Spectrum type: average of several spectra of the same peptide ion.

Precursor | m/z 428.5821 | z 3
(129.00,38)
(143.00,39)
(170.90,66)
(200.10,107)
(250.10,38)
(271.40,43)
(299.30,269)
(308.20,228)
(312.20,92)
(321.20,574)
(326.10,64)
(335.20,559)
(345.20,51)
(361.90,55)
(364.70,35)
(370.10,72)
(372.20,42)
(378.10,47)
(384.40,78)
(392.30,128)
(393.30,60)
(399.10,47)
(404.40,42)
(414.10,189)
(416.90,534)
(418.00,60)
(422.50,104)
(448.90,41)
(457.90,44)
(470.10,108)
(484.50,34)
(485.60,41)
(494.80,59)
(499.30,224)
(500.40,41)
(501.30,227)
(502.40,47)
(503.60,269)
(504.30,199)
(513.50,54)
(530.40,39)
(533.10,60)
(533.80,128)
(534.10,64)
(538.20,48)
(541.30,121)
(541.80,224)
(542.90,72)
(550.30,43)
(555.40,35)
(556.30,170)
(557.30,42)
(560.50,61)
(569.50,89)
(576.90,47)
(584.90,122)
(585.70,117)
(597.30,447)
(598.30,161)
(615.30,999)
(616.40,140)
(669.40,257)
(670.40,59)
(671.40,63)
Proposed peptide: AKGLEGINSPVAK
Estimated confidence: 0.99
Close rivals: -
Modifications: none
Elemental formula: C56H98N16O18
Explained intensity: 44%
Protein: Aspartate--tRNA ligase (aspS, P21889)
Order not fixed by the main ion series: A1-K2, G3-L4, S9-A12
Annotated peaks:
(129.00,38) = unknown
(143.00,39) = unknown
(170.90,66) = unknown
(200.10,107) = b2
(250.10,38) = unknown
(271.40,43) = unknown
(299.30,269) = y6-18^2 or y3-18
(308.20,228) = y6^2
(312.20,92) = unknown
(321.20,574) = unknown
(326.10,64) = unknown
(335.20,559) = b7^2
(345.20,51) = unknown
(361.90,55) = unknown
(364.70,35) = y7^2
(370.10,72) = unknown
(372.20,42) = unknown
(378.10,47) = unknown
(384.40,78) = unknown
(392.30,128) = b8^2
(393.30,60) = unknown
(399.10,47) = unknown
(404.40,42) = unknown
(414.10,189) = unknown
(416.90,534) = unknown
(418.00,60) = unknown
(422.50,104) = unknown
(448.90,41) = unknown
(457.90,44) = y9^2
(470.10,108) = unknown
(484.50,34) = unknown
(485.60,41) = unknown
(494.80,59) = unknown
(499.30,224) = b5
(500.40,41) = b5 M+1
(501.30,227) = y5
(502.40,47) = y5 M+1
(503.60,269) = unknown
(504.30,199) = unknown
(513.50,54) = unknown
(530.40,39) = unknown
(533.10,60) = unknown
(533.80,128) = b11^2 or y11-18^2
(534.10,64) = unknown
(538.20,48) = unknown
(541.30,121) = unknown
(541.80,224) = unknown
(542.90,72) = unknown
(550.30,43) = unknown
(555.40,35) = unknown
(556.30,170) = b6
(557.30,42) = b6 M+1
(560.50,61) = unknown
(569.50,89) = b12^2
(576.90,47) = unknown
(584.90,122) = unknown
(585.70,117) = unknown
(597.30,447) = unknown
(598.30,161) = unknown
(615.30,999) = y6
(616.40,140) = y6 M+1
(669.40,257) = b7
(670.40,59) = b7 M+1
(671.40,63) = unknown

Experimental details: Organism of origin: Escherichia coli. MS/MS fragmentation: CID. Fragments were measured at unit resolution, so match them within 0.5 m/z.